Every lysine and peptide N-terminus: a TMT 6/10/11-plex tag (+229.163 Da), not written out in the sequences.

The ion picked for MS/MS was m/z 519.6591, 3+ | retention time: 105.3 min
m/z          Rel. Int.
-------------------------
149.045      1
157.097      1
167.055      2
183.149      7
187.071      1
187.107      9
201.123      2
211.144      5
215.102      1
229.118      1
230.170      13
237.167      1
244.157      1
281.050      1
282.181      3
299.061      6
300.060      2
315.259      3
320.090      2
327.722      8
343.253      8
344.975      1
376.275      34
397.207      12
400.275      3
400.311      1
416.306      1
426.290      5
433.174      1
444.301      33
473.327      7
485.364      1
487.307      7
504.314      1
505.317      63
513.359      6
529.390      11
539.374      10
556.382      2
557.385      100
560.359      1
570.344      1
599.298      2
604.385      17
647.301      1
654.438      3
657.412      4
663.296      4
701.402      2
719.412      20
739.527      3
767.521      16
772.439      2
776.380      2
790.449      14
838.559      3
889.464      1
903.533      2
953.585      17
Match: ITIPLADVEK, very strong
Chemical formula: C66[13C]8H127N13[15N]2O20 | Precursor mass error: -2.3 ppm | Intensity explained: 87% | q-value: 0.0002 | Measured neutral mass: 1555.955 Da | Order not fixed by the main ion series: none
Fragment assignments: 557.385 = b3 | 505.317 = y2 | 376.275 = y1 | 444.301 = b2 | 719.412 = y4 | 953.585 = b7 | 604.385 = y3 | 767.521 = b5 | 790.449 = y5 | 230.170 = whole tag | 397.207 = internal-PLAD | 529.390 = a3 | 539.374 = b3-18 | 187.107 = internal-DV-28 | 343.253 = b1 | 487.307 = y2-18 | 183.149 = internal-IP-28 | 211.144 = internal-IP | 426.290 = b2-18 | 739.527 = a5 | 315.259 = a1 | 654.438 = b4 | 282.181 = internal-PLA | 838.559 = b6 | 903.533 = y6 | 772.439 = y5-18 | 701.402 = y4-18 | 201.123 = internal-VE-28 | 215.102 = internal-DV | 244.157 = y2-18^2 | 416.306 = a2 | 187.071 = internal-AD | 229.118 = internal-VE

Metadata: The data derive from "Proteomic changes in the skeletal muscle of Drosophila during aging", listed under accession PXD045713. Species of origin: Drosophila melanogaster. Recorded for this sample: run type: fraction series; strain: w1118; material: thorax (skeletal muscle), male; mixed conditions: age 1 week and 8 weeks; fraction: 1. Digestion protease: trypsin. Spectra were recorded on Orbitrap Fusion using HCD fragmentation.